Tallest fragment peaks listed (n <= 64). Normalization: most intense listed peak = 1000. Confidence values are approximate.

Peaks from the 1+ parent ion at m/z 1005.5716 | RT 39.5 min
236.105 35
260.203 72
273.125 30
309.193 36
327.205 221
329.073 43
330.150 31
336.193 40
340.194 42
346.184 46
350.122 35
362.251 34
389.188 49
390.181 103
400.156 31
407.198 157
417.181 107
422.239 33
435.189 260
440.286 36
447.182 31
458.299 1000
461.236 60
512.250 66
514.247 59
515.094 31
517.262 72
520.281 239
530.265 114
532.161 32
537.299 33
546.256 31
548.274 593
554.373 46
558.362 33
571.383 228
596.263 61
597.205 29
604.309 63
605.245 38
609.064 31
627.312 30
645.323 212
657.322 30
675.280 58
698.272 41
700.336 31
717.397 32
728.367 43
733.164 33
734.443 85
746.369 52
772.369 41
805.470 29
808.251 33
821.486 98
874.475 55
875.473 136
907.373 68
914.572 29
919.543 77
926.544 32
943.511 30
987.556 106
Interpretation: SPSYLPTKL [firm, 99%]
Modified residues: none | Formula: C47H76N10O14 | Theoretical neutral mass: 1004.5542 Da | Intensity explained: 68% | Backbone bonds with an ion: 7 of 8 | Protein: HEAT repeat-containing protein 5A (HEATR5A, Q86XA9) | Location: 105-113 | Stretches of unproven order: S1-P2
Ions assigned: y2 260.203; int PTK-H2O 309.193; int PTK 327.205; a4 407.198; b4-H2O 417.181; b4 435.189; y4-H2O 440.286; y4 458.299; int PSYL 461.236; a5 520.281; b5-H2O 530.265; b5 548.274; y5-NH3 554.373; y5 571.383; b6-H2O 627.312; b6 645.323; y6-NH3 717.397; b7-H2O 728.367; y6 734.443; b7 746.369; y7 821.486; b8 874.475; parent-H2O 987.556

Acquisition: Organism: Homo sapiens. Sample details: material: pancreatic islets; clinical group: non-diabetic donor; treatment: none (untreated); extract: HLA class I-bound peptides (W6/32 immunoprecipitation). Sample preparation did not include digestion with a protease. Data were collected on timsTOF SCP.